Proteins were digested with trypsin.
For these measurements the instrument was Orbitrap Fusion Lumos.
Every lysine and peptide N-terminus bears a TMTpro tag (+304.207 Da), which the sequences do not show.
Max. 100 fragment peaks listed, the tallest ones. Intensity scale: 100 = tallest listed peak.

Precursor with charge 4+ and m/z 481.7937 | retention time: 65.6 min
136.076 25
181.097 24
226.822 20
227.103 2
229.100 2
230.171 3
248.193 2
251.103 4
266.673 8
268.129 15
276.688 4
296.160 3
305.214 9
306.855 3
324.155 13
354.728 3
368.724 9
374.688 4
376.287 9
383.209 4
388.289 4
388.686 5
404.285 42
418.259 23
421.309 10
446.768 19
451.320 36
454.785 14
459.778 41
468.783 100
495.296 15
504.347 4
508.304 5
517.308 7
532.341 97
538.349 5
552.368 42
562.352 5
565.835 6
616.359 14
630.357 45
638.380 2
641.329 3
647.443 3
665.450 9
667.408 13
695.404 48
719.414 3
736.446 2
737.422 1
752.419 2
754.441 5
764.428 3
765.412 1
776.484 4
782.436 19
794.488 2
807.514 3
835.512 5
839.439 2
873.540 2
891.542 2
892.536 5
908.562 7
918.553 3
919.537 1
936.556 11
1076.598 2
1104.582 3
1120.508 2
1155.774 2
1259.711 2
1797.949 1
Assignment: RGFAVTPPELTK, 0.99
Matched intensity: 52%; Measured neutral mass: 1923.146 Da
What each peak is: 451.320 (y1 +K), 552.368 (y2 +T), 276.688 (y2²⁺), 665.450 (y3 +L), 794.488 (y4 +E), 891.542 (y5 +P), 736.446 (b4), 368.724 (b4²⁺), 835.512 (b5 +V), 418.259 (b5²⁺), 936.556 (b6 +T), 468.783 (b6²⁺), 517.308 (b7²⁺ +P), 565.835 (b8²⁺ +P), 1259.711 (b9 +E), 630.357 (b9²⁺), 737.422 (b11²⁺ +LT), 647.443 (y3-H2O), 776.484 (y4-H2O), 873.540 (y5-H2O), 695.404 (y10-NH3²⁺), 719.414 (b4-NH3), 918.553 (b6-H2O), 919.537 (b6-NH3), 459.778 (b6-H2O²⁺), 508.304 (b7-H2O²⁺), 807.514 (a5), 908.562 (a6), 227.103 (int PE), 296.160 (int TPP), 324.155 (int PPE), 305.214 (tag ion)